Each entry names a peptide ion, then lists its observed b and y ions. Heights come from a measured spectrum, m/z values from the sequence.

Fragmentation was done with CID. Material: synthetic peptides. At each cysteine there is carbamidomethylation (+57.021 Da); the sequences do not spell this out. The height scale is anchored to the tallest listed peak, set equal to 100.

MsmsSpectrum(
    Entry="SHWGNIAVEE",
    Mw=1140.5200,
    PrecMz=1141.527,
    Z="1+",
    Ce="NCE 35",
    ms2=[(411.178, 5, "b3"), (468.199, 3, "b4"), (582.242, 11, "b5"), (674.336, 2, "y6"), (695.326, 40, "b6"), (731.357, 3, "y7"), (766.363, 46, "b7"), (865.432, 92, "b8"), (917.436, 28, "y8"), (994.474, 100, "b9"), (1054.495, 3, "y9")]
)

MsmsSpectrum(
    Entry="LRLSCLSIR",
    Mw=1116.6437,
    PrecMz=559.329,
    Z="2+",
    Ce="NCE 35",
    ms2=[(175.119, 17, "y1"), (270.192, 15, "b2"), (288.203, 6, "y2"), (324.679, 1, "y5 2+"), (372.215, 1, "b6 2+"), (375.235, 10, "y3"), (383.277, 3, "b3"), (415.731, 5, "b7 2+"), (424.737, 1, "y7 2+"), (470.309, 6, "b4"), (472.273, 2, "b8 2+"), (488.319, 12, "y4"), (502.787, 16, "y8 2+"), (630.339, 9, "b5"), (648.350, 15, "y5"), (735.382, 48, "y6"), (743.423, 19, "b6"), (830.455, 36, "b7"), (848.466, 100, "y7"), (943.539, 38, "b8")]
)

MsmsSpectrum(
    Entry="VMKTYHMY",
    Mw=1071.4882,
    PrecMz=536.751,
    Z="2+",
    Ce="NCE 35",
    ms2=[(182.081, 15, "y1"), (231.116, 21, "b2"), (312.165, 1, "b5 2+"), (313.122, 28, "y2"), (357.649, 1, "y5 2+"), (359.211, 5, "b3"), (380.694, 34, "b6 2+"), (421.697, 80, "y6 2+"), (446.214, 62, "b7 2+"), (450.181, 19, "y3"), (460.259, 10, "b4"), (487.217, 52, "y7 2+"), (613.244, 16, "y4"), (623.322, 7, "b5"), (714.292, 57, "y5"), (760.381, 59, "b6"), (842.387, 100, "y6"), (891.422, 11, "b7"), (973.427, 9, "y7")]
)

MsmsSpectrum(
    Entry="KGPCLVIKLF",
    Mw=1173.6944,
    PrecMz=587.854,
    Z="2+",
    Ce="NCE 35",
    ms2=[(166.086, 3, "y1"), (186.124, 1, "b2"), (279.170, 12, "y2"), (283.176, 3, "b3"), (407.265, 7, "y3"), (443.207, 1, "b4"), (448.773, 7, "b8 2+"), (495.296, 6, "y8 2+"), (505.315, 100, "b9 2+"), (520.349, 4, "y4"), (523.807, 3, "y9 2+"), (556.291, 7, "b5"), (619.418, 2, "y5"), (655.360, 9, "b6"), (732.502, 1, "y6"), (768.444, 29, "b7"), (896.539, 31, "b8"), (989.585, 1, "y8"), (1009.623, 46, "b9"), (1046.607, 6, "y9")]
)

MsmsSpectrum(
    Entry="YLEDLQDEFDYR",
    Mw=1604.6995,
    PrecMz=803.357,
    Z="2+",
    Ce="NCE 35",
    ms2=[(277.155, 21, "b2"), (338.182, 55, "y2"), (406.197, 12, "b3"), (422.677, 1, "y6 2+"), (453.209, 26, "y3"), (486.707, 3, "y7 2+"), (521.224, 23, "b4"), (543.249, 3, "y8 2+"), (600.278, 40, "y4"), (634.308, 27, "b5"), (665.283, 20, "y10 2+"), (721.825, 10, "y11 2+"), (729.320, 37, "y5"), (762.367, 34, "b6"), (844.347, 100, "y6"), (877.394, 20, "b7"), (972.406, 97, "y7"), (1006.436, 13, "b8"), (1085.490, 38, "y8"), (1153.505, 16, "b9"), (1200.517, 57, "y9"), (1268.532, 40, "b10"), (1329.559, 61, "y10"), (1431.595, 7, "b11")]
)

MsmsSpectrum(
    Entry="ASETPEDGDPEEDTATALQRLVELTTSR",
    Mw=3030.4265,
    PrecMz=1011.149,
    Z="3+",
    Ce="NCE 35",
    ms2=[(389.167, 3, "b4"), (615.262, 1, "b6"), (658.388, 1, "y11 2+"), (693.907, 2, "y12 2+"), (730.289, 2, "b7"), (744.431, 1, "y13 2+"), (830.473, 4, "y15 2+"), (887.987, 3, "y16 2+"), (902.337, 5, "b9"), (952.508, 7, "y17 2+"), (999.390, 5, "b10"), (1065.556, 62, "y19 2+"), (1123.069, 8, "y20 2+"), (1151.580, 23, "y21 2+"), (1209.093, 15, "y22 2+"), (1228.059, 1, "b23 2+"), (1257.475, 1, "b12"), (1273.615, 7, "y23 2+"), (1322.141, 100, "y24 2+"), (1372.502, 7, "b13")]
)

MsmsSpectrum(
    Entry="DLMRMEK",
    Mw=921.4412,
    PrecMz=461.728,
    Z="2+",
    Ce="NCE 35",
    ms2=[(147.113, 6, "y1"), (229.118, 6, "b2"), (258.634, 3, "b4 2+"), (276.155, 1, "y2"), (347.672, 8, "y5 2+"), (388.675, 2, "b6 2+"), (404.214, 100, "y6 2+"), (407.196, 4, "y3"), (516.260, 6, "b4"), (563.297, 9, "y4"), (647.300, 7, "b5"), (694.337, 28, "y5"), (776.343, 42, "b6")]
)

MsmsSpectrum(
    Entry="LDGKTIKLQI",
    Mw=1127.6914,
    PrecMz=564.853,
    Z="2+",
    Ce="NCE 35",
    ms2=[(229.118, 12, "b2"), (260.160, 5, "y2"), (286.140, 3, "b3"), (314.687, 1, "b6 2+"), (358.239, 1, "y6 2+"), (373.245, 4, "y3"), (378.734, 3, "b7 2+"), (414.235, 5, "b4"), (422.287, 2, "y7 2+"), (435.276, 5, "b8 2+"), (450.797, 100, "y8 2+"), (499.306, 35, "b9 2+"), (501.340, 21, "y4"), (508.311, 74, "y9 2+"), (515.282, 16, "b5"), (614.424, 20, "y5"), (628.366, 17, "b6"), (715.471, 45, "y6"), (756.461, 10, "b7"), (843.566, 3, "y7"), (869.545, 15, "b8"), (900.588, 10, "y8"), (997.604, 8, "b9"), (1015.615, 2, "y9")]
)

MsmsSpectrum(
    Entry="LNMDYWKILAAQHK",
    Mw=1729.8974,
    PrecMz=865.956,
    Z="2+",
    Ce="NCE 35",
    ms2=[(284.172, 13, "y2"), (359.175, 3, "b3"), (390.740, 2, "y7 2+"), (412.230, 7, "y3"), (454.787, 1, "y8 2+"), (474.202, 14, "b4"), (476.223, 1, "b7 2+"), (483.267, 29, "y4"), (532.765, 1, "b8 2+"), (547.827, 2, "y9 2+"), (554.305, 53, "y5"), (589.307, 1, "b9 2+"), (624.826, 2, "b10 2+"), (629.359, 21, "y10 2+"), (637.265, 14, "b5"), (660.344, 4, "b11 2+"), (667.389, 72, "y6"), (686.872, 17, "y11 2+"), (724.374, 3, "b12 2+"), (752.392, 51, "y12 2+"), (780.473, 100, "y7"), (792.903, 30, "b13 2+"), (809.414, 31, "y13 2+"), (823.344, 40, "b6"), (908.568, 69, "y8"), (951.439, 15, "b7"), (1064.523, 57, "b8"), (1094.647, 61, "y9"), (1177.607, 50, "b9"), (1248.645, 32, "b10"), (1257.710, 40, "y10"), (1319.682, 24, "b11"), (1372.737, 16, "y11"), (1447.740, 35, "b12"), (1503.778, 6, "y12"), (1584.799, 6, "b13")]
)

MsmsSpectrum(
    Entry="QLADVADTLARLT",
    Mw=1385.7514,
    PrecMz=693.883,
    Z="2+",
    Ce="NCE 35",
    ms2=[(233.150, 5, "y2"), (242.150, 5, "b2"), (313.187, 5, "b3"), (389.251, 24, "y3"), (428.214, 5, "b4"), (460.288, 31, "y4"), (527.282, 12, "b5"), (573.372, 14, "y5"), (577.812, 100, "b11 2+"), (598.320, 7, "b6"), (634.354, 86, "b12 2+"), (674.420, 19, "y6"), (713.346, 7, "b7"), (789.446, 33, "y7"), (814.394, 5, "b8"), (860.484, 57, "y8"), (927.478, 10, "b9"), (959.552, 14, "y9"), (998.515, 10, "b10"), (1074.579, 14, "y10"), (1145.616, 26, "y11"), (1154.616, 12, "b11")]
)

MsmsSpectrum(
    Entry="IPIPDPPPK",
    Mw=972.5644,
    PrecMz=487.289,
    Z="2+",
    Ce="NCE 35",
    ms2=[(147.113, 1, "y1"), (211.144, 5, "b2"), (244.166, 2, "y2"), (324.228, 8, "b3"), (325.679, 2, "y6 2+"), (341.218, 2, "y3"), (382.221, 2, "y7 2+"), (421.281, 2, "b4"), (430.747, 10, "y8 2+"), (438.271, 100, "y4"), (536.308, 85, "b5"), (650.351, 9, "y6"), (730.413, 1, "b7"), (763.435, 3, "y7"), (827.466, 2, "b8")]
)

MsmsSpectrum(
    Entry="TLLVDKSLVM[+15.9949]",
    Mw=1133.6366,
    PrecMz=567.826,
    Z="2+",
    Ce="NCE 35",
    ms2=[(166.053, 5, "y1"), (215.139, 33, "b2"), (265.122, 12, "y2"), (328.223, 34, "b3"), (378.206, 2, "y3"), (427.292, 22, "b4"), (435.768, 2, "b8 2+"), (460.760, 30, "y8 2+"), (465.238, 6, "y4"), (485.303, 2, "b9 2+"), (517.302, 6, "y9 2+"), (542.318, 7, "b5"), (593.333, 9, "y5"), (670.413, 3, "b6"), (708.360, 76, "y6"), (757.445, 3, "b7"), (807.428, 73, "y7"), (870.529, 19, "b8"), (920.512, 100, "y8"), (969.598, 46, "b9")]
)